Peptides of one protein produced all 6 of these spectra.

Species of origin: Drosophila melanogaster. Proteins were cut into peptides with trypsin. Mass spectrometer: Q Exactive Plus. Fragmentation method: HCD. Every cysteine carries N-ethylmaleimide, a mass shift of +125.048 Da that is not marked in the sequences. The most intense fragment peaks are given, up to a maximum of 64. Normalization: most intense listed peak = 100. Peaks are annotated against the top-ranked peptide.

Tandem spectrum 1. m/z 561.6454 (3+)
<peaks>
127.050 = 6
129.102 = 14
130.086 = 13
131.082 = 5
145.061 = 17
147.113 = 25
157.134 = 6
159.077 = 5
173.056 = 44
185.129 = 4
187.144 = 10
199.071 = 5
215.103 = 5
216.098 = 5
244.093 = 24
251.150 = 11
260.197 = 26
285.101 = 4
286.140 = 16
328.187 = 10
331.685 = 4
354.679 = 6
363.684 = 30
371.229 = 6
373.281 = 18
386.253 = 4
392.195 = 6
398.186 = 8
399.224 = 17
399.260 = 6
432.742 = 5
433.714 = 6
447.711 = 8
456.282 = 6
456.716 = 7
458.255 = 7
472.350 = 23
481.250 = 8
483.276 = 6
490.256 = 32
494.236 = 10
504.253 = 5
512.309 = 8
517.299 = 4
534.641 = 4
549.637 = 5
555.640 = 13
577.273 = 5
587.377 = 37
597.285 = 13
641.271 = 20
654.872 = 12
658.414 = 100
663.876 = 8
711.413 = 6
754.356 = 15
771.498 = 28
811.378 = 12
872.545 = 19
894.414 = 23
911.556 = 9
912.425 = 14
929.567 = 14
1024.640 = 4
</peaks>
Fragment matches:
y1 +K 147.113
y2 +L 260.197
y3 +L 373.281
y3 2+ 187.144
y4 +V 472.350
y5 +D 587.377
y6 +A 658.414
y7 +L 771.498
y7 2+ 386.253
y8 +T 872.545
y9 +G 929.567
y12 2+ +HM[Oxidation]I 663.876
b2 +DG 173.056
b3 +A 244.093
b5 +LH 494.236
b6 +M[Oxidation] 641.271
b7 +I 754.356
b8 +G 811.378
b9 +T 912.425
b9 2+ 456.716
y1-H2O 129.102
y1-NH3 130.086
y9-H2O 911.556
y9-H2O 2+ 456.282
y10-H2O 1024.640
y12-H2O 2+ 654.872
y13-H2O 2+ 711.413
b6-CH4SO 577.273
b9-H2O 894.414
b9-H2O 2+ 447.711
b10-H2O 2+ 504.253
b12-H2O 2+ 597.285
a2 145.061
a3 216.098
precursor-H2O 3+ 555.640
internal GT-CO 131.082
internal AL-CO 157.134
internal GT 159.077
internal AL 185.129
internal DV 215.103
internal LH 251.150
internal HM[Oxidation] 285.101
internal ADV 286.140
internal DVL 328.187
internal LHM[Oxidation] 398.186
internal LADV 399.224
Suggested sequence: DGALHM[Oxidation]IGTLADVLLK
Posterior probability: 99%
Close rivals: none found

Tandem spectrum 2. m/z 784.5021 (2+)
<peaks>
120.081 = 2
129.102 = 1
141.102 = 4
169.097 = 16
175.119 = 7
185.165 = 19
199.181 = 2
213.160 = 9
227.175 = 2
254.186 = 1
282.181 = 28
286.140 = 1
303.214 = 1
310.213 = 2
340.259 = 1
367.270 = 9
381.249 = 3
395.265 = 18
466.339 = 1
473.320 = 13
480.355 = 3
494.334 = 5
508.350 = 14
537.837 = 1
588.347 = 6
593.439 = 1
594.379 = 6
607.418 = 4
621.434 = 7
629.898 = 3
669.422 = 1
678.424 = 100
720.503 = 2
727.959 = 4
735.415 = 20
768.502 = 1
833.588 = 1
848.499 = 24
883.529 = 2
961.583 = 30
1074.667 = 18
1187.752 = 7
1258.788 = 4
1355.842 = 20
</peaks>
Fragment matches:
y1 +R 175.119
y2 +K 303.214
y4 +GL 473.320
y5 +D 588.347
y6 +F 735.415
y7 +L 848.499
y8 +L 961.583
y9 +I 1074.667
y9 2+ 537.837
y10 +L 1187.752
y10 2+ 594.379
y11 +A 1258.788
y11 2+ 629.898
y12 +P 1355.842
y12 2+ 678.424
y13 2+ +V 727.959
b2 +IV 213.160
b3 +P 310.213
b4 +A 381.249
b5 +L 494.334
b6 +I 607.418
b7 +L 720.503
b8 +L 833.588
y12-H2O 2+ 669.422
a2 185.165
a5 466.339
internal PA-CO 141.102
internal PA 169.097
internal LI-CO 199.181
internal LI 227.175
internal PAL 282.181
internal DGL 286.140
internal LIL 340.259
internal PALI 395.265
internal PALIL 508.350
internal PALILL 621.434
F immonium 120.081
Suggested sequence: IVPALILLFDGLKR
Posterior probability: 99%
Close rivals: none found

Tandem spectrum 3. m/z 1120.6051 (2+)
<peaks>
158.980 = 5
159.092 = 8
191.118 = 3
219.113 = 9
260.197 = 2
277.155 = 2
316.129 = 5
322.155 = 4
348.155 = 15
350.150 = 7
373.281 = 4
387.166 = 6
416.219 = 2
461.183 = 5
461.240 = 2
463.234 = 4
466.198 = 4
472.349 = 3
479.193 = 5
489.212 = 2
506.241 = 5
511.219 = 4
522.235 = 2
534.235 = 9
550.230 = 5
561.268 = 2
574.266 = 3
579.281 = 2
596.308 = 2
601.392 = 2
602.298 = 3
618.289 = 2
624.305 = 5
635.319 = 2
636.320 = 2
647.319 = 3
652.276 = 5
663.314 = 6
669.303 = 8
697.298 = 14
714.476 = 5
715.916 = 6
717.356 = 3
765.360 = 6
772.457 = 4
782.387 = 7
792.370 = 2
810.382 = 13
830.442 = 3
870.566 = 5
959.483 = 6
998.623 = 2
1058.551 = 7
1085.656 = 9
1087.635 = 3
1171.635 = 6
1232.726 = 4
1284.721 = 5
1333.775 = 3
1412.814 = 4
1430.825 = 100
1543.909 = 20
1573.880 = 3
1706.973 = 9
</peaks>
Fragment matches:
y2 +LK 260.197
y3 +L 373.281
y4 +V 472.349
y5 +E 601.392
y6 +L 714.476
y8 +GV 870.566
y9 +Q 998.623
y10 +S 1085.656
y11 +F 1232.726
y12 +T 1333.775
y13 +P 1430.825
y13 2+ 715.916
y14 +L 1543.909
y14 2+ 772.457
y15 +Y 1706.973
b2 +FA 219.113
b3 +E 348.155
b4 +W 534.235
b5 +Y 697.298
b6 +L 810.382
y13-H2O 1412.814
b6-H2O 792.370
a2 191.118
a4 506.241
a5 669.303
a6 782.387
internal YL 277.155
internal EW 316.129
internal WY-CO 322.155
internal WY 350.150
internal AEW 387.166
internal EWY-H2O 461.183
internal WYL 463.234
internal EWY 479.193
internal AEWY 550.230
internal PTFSQ 561.268
internal PTFSQG 618.289
W immonium 159.092
Suggested sequence: FAEWYLPTFSQGVLEVLLK
Posterior probability: 99%
Close rivals: none found

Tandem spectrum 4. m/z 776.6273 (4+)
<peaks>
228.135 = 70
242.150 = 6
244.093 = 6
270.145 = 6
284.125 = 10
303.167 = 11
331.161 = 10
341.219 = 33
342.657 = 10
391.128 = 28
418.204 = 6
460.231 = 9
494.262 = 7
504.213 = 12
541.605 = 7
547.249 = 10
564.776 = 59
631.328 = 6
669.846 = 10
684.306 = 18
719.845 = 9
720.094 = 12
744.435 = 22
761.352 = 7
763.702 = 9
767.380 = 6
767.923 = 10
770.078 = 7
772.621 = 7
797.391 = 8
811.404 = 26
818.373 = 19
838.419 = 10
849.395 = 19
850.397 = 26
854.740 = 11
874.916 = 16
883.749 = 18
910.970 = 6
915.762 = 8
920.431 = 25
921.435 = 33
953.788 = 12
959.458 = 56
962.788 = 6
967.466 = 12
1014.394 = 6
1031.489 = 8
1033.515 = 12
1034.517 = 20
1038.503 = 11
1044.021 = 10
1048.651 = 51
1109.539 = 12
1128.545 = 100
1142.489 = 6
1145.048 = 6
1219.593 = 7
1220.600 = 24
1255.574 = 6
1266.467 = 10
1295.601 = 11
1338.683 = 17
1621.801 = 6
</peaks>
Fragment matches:
y3 +QDR 418.204
y4 +E 547.249
y5 +H 684.306
y5 2+ 342.657
y6 +I 797.391
y8 +FS 1031.489
y9 +P 1128.545
y9 2+ 564.776
y11 +PI 1338.683
y11 2+ 669.846
y14 +PGE 1621.801
y14 2+ 811.404
y16 2+ +AK 910.970
y18 2+ +HE 1044.021
y20 2+ +SD 1145.048
y20 3+ 763.702
y22 3+ +SW 854.740
y23 3+ +S 883.749
y25 3+ +IN 959.458
y25 4+ 719.845
b2 +NL 228.135
b3 +I 341.219
internal QD 244.093
internal PGE 284.125
internal PGEPI 494.262
y25 4+ isotope 720.094
Suggested sequence: NLINSSWSDHEAKPGEPIPFSIHEQDR
Posterior probability: 99%
Close rivals: none found

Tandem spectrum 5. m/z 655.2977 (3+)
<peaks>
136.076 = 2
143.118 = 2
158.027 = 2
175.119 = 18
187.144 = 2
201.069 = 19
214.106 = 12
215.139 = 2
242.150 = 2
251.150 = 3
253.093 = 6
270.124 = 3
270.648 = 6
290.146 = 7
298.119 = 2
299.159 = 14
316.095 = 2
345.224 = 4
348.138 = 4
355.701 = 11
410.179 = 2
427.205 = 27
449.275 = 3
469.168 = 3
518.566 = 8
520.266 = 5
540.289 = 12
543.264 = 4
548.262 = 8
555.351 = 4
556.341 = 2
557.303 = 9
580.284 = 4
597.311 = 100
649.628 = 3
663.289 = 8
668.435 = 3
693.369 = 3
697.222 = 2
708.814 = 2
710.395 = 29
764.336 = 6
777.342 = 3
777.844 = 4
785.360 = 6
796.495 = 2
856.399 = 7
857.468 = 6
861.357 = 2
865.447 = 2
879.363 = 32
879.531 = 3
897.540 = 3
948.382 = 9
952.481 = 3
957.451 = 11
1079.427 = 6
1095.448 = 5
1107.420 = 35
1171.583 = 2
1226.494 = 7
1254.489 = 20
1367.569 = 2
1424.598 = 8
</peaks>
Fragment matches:
y1 +R 175.119
y2 +D 290.146
y3 +H 427.205
y3 2+ 214.106
y4 +I 540.289
y4 2+ 270.648
y5 +G 597.311
y5 2+ 299.159
y6 +L 710.395
y6 2+ 355.701
y7 +F 857.468
y8 2+ +C 543.264
y11 2+ +DTD 708.814
y12 2+ +H 777.342
y12 3+ 518.566
b2 +[Gln->pyro-Glu]-QW 298.119
b4 +LH 548.262
b5 +D 663.289
b6 +T 764.336
b7 +D 879.363
b8 +C 1107.420
b9 +F 1254.489
b10 +L 1367.569
b11 +G 1424.598
y3-NH3 410.179
y5-NH3 580.284
y6-NH3 693.369
b7-H2O 861.357
a2 270.124
a4 520.266
a8 1079.427
a9 1226.494
internal LH 251.150
internal HD 253.093
internal HDTD 469.168
y12 2+ isotope 777.844
Suggested sequence: [Gln->pyro-Glu]-QWLHDTDCFLGIHDR
Posterior probability: 99%
Close rivals: none found

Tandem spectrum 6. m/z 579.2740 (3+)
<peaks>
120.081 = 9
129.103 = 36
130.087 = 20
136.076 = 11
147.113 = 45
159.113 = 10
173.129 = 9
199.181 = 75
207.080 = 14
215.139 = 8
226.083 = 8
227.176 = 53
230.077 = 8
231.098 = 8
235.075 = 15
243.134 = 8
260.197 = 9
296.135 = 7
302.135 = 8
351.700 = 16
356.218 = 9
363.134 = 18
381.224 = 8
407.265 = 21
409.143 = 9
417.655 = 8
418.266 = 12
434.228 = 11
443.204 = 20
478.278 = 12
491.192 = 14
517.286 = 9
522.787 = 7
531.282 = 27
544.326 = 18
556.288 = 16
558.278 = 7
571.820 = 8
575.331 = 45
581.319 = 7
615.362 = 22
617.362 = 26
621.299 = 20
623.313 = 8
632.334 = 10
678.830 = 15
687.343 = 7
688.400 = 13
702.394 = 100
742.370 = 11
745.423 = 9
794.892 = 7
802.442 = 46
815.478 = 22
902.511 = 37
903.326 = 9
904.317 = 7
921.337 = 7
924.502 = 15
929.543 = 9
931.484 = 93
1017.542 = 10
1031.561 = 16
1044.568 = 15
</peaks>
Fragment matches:
y1 +K 147.113
y2 +I 260.197
y3 +F 407.265
y4 +H 544.326
y5 +A 615.362
y6 +S 702.394
y6 2+ 351.700
y7 +I 815.478
y8 +S 902.511
y9 +D 1017.542
y11 2+ +NN 623.313
y12 2+ +Q 687.343
y14 2+ +SQ 794.892
b2 +M[Oxidation]S 235.075
b3 +Q 363.134
b4 +Q 491.192
b8 921.337
y1-H2O 129.103
y1-NH3 130.087
y12-NH3 2+ 678.830
y13-H2O 2+ 742.370
b8-H2O 903.326
b8-NH3 904.317
a2 207.080
internal SAH 296.135
internal SAHF 443.204
F immonium 120.081
Suggested sequence: M[Oxidation]SQQNNDSISAHFIK
Posterior probability: 99%
Close rivals: none found

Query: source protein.
GH01576p (msk, Q86NK4).

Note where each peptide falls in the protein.
NLINSSWSDHEAKPGEPIPFSIHEQDR (64-90), FAEWYLPTFSQGVLEVLLK (290-308), DGALHMIGTLADVLLK (432-447), MSQQNNDSISAHFIK (802-816), QWLHDTDCFLGIHDR (817-831), IVPALILLFDGLKR (859-872).

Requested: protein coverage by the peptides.
106 of 1049 residues, which is 10%.